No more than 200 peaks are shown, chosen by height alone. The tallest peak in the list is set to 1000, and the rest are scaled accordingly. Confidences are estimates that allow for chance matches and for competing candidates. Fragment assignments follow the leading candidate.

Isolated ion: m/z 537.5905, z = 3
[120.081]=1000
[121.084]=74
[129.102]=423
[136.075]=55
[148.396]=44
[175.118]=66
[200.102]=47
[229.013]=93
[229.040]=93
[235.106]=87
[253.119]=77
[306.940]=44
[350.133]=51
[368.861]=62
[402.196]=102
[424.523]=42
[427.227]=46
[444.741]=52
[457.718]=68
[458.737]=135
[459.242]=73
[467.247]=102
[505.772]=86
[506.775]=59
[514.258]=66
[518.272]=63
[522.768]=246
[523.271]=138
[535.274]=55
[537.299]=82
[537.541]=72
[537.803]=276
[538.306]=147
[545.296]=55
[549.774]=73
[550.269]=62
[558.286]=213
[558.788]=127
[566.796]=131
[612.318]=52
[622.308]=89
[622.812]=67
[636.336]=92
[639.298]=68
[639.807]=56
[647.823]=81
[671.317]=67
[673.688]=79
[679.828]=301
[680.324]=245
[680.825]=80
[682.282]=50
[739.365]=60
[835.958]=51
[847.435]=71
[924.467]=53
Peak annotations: 120.081 imm(F) | 121.084 imm(F) isotope | 200.102 internal-QA | 235.106 y2-18 | 253.119 y2 | 350.133 y3-18 | 402.196 b6^2+ | 458.737 b7^2+ | 459.242 b7^2+ isotope | 514.258 b8-17^2+ | 522.768 b8^2+ | 523.271 b8^2+ isotope | 549.774 b9-17^2+ | 558.286 b9^2+ | 558.788 b9^2+ isotope | 622.308 b10^2+ | 622.812 b10^2+ isotope | 671.317 b11-17^2+ | 679.828 b11^2+ | 680.324 b11^2+ isotope | 680.825 b11^2+ 2nd isotope
Top candidate: KRM(ox)QDQLQAQDFS
Estimated confidence: 99%
Calculated monoisotopic mass: 1609.7519 Da | Error: -1.4 ppm | Source protein: EH domain-containing protein 3 (EHD3, Q9NZN3) | Protein positions: 357-369 | Observed mass: 1609.750 Da

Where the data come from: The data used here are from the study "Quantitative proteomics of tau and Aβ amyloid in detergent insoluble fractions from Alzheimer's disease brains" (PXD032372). Sample organism: Homo sapiens. Experimental condition: material: frontal cortex; clinical group: Alzheimer's disease. The enzyme used for digestion was Lys-N. Tandem mass spectra were obtained on Orbitrap Eclipse by means of HCD fragmentation.